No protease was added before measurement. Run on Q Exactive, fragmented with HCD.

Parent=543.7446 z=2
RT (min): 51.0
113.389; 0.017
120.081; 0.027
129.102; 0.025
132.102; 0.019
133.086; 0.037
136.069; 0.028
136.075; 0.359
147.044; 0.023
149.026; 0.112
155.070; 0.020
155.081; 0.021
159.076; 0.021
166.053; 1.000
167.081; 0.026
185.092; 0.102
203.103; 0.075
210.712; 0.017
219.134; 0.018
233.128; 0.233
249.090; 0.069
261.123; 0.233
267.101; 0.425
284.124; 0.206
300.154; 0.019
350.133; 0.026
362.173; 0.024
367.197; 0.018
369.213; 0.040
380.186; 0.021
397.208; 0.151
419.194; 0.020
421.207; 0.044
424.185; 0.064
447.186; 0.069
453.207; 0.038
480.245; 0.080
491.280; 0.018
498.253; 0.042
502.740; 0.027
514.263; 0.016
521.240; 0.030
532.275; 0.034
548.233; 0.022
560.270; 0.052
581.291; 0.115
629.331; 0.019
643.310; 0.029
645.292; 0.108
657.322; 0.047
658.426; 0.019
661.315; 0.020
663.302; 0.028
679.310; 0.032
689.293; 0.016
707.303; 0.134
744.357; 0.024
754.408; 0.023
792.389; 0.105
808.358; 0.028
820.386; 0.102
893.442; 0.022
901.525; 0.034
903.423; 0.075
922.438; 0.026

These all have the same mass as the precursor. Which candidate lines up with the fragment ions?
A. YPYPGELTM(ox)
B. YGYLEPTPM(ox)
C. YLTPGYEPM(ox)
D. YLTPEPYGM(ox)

Candidate A.

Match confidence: 99%
Ions assigned:
ion	m/z
Imm-Y	136.075
int. PG	155.081
y1	166.053
y2-CH4SO	203.103
a2	233.128
y2-H2O	249.090
b2	261.123
y2	267.101
int. PGE	284.124
int. GEL	300.154
y3-H2O	362.173
y3	380.186
int. PGEL	397.208
b3	424.185
int. YPGE	447.186
int. PGELT	498.253
b4	521.240
y5-H2O	548.233
y6-H2O	645.292
int. PYPGEL	657.322
y6	663.302
a6	679.310
b6-H2O	689.293
b6	707.303
a7	792.389
y7-H2O	808.358
b7	820.386
b8-H2O	903.423